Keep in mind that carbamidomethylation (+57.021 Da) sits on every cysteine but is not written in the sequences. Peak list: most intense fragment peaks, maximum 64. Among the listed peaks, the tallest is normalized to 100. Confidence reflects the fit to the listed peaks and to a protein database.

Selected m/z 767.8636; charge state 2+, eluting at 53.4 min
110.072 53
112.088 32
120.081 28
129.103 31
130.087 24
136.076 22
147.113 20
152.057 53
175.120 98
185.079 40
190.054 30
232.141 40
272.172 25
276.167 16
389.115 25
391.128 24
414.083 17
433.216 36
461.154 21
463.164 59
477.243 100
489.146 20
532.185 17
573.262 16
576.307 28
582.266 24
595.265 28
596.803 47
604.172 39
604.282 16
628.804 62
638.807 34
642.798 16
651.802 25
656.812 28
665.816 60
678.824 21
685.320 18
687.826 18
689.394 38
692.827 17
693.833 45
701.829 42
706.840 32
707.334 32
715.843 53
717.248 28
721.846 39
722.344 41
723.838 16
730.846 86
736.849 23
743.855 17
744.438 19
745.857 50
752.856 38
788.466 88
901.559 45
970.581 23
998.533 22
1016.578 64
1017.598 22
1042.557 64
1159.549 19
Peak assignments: 110.072 Imm-H; 112.088 Imm-R-NH3; 175.120 y1+; 276.167 y2+; 477.243 y5+; 576.307 y6+; 595.265 y11-NH3++; 651.802 y12-NH3++; 689.394 y7+; 715.843 y13-NH3++; 788.466 y8+; 901.559 y9+
Best match: SQIHDIVLVGGSTR plus an iron(III) ion in place of three protons (+52.911 Da), site not determined
Chance of being right: 0.90
Source protein: Heat shock cognate 71 kDa protein (HSPA8, P11142)
Protein positions: 329-342
Protein's organism: Homo sapiens

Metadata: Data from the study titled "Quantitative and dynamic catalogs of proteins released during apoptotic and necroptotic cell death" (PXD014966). In terms of species, the sample is from Homo sapiens. Conditions of this sample: time: 3 h; method: label-free. Enzyme: trypsin. Peptides were fragmented with HCD.